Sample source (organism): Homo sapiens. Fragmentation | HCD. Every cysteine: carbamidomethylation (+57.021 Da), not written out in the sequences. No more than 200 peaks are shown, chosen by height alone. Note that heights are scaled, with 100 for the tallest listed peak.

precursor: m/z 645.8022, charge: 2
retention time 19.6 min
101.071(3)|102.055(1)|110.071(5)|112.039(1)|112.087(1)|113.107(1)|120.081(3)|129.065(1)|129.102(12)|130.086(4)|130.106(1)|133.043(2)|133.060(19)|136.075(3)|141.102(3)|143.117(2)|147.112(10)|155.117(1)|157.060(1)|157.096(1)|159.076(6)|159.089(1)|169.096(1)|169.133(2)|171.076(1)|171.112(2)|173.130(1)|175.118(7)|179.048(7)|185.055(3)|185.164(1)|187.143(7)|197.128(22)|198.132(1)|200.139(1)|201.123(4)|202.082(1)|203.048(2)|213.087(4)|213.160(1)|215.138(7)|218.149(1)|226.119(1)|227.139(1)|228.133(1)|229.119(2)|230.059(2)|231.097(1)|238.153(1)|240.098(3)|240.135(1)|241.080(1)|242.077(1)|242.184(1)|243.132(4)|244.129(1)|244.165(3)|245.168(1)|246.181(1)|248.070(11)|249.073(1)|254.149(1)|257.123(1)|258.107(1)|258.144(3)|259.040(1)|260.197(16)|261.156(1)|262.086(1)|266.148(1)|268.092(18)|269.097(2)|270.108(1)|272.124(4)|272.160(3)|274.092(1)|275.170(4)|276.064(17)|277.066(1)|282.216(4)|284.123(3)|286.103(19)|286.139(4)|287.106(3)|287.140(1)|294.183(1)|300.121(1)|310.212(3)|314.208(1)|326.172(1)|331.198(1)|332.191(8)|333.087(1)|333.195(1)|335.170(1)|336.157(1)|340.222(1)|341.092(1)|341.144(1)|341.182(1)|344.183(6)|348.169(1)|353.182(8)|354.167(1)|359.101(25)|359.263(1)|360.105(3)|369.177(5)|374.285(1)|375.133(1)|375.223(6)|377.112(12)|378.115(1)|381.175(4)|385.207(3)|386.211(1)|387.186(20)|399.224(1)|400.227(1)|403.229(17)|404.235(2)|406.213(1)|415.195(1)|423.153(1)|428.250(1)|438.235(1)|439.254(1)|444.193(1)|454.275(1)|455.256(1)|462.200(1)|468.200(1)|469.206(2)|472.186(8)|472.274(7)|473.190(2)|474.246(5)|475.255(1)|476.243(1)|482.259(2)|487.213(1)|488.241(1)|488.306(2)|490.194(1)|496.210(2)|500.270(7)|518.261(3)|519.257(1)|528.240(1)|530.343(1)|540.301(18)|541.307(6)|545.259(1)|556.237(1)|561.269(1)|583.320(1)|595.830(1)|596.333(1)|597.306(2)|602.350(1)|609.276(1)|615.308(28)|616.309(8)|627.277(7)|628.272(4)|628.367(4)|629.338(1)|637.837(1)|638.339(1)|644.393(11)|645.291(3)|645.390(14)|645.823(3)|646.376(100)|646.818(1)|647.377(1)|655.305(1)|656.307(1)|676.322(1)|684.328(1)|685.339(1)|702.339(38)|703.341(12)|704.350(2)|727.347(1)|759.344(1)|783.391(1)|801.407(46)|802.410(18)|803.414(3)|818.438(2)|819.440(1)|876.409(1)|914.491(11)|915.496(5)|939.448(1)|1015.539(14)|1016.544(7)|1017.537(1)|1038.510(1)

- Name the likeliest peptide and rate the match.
  N(deam)CTIVSPDAGGAK
P(correct): 99%

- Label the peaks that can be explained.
  801.407 y9, 702.339 y8, 615.308 y7, 359.101 b3-H2O, 197.128 int TI-H2O, 802.410 y9 13C, 403.229 y5, 276.064 b2, 1015.539 y11, 129.102 y1-H2O, 703.341 y8 13C, 377.112 b3, 914.491 y10, 248.070 a2, 147.112 y1, 472.186 b4-H2O, 332.191 y4, 616.309 y7 13C, 187.143 int TI-CO, 215.138 int TI, 1016.544 y11 13C, 915.496 y10 13C, 130.086 y1-NH3, 275.170 y3, 201.123 y2-NH3, 213.087 int PD, 803.414 y9 13C2, 360.105 b3-H2O 13C, 258.144 y3-NH3, 284.123 int PDA, 518.261 y6, 101.071 int AG-CO, 473.190 b4-H2O 13C, 133.043 imm C(cam), 704.350 y8 13C2, 404.235 y5 13C, 469.206 int PDAGGA, 200.139 y2-H2O, 490.194 b4, 341.144 int PDAG, 185.164 int IV-CO, 198.132 int TI-H2O 13C, 783.391 y9-H2O, 213.160 int IV, 314.208 int TIV, 130.106 y1-H2O 13C, 333.195 y4 13C, 218.149 y2, 378.115 b3 13C, 262.086 int CT, 684.328 y8-H2O, 249.073 a2 13C, 277.066 b2 13C, 129.065 int AG, 462.200 a4, 259.040 b2-NH3, 257.123 int AGGA

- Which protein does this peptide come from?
  Ribose-phosphate pyrophosphokinase 1 (PRPS1, P60891), residues 164 to 176.

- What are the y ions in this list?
  y1, y2, y3, y4, y5, y6, y7, y8, y9, y10 and y11.

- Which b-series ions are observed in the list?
  b2, b3 and b4.

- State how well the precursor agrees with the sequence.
  The error is -1.8 ppm, given a calculated m/z of 645.8034.